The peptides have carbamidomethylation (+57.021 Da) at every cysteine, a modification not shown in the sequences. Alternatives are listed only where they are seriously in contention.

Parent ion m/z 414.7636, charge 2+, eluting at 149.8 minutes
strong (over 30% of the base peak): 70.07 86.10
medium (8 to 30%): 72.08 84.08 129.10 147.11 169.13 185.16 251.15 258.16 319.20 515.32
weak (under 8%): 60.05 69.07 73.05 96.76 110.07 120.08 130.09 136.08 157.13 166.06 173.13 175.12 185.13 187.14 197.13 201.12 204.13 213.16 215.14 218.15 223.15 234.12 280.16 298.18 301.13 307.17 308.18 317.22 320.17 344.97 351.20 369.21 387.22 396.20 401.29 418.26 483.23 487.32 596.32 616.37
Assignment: VLELGLGK, probability 0.98
Mods: none
Molecular formula: C38H69N9O11
Precursor error: +1.2 ppm
Bonds covered: 5 of 7
Protein: Dipeptidyl peptidase 3 (TRIADDRAFT_63309, B3S0Q5)
Position in protein: 156-163
Precursor neutral mass: 827.513 Da
Annotated peaks: Imm-L/I (86.10); Imm-V (72.08); a2 (185.16); y1 (147.11); y1-H2O (129.10); Imm-K-NH3 (84.08); y1-NH3 (130.09); b2 (213.16); y2 (204.13); y5 (487.32); y3 (317.22); y6 (616.37)

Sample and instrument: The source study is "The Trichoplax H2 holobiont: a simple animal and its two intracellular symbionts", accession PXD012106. The origin of the sample is Trichoplax sp. H2. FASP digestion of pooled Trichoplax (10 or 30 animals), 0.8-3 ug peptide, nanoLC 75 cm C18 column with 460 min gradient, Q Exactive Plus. Sample conditions: material: whole animals. Proteins were digested with trypsin. Method used for fragmentation: HCD.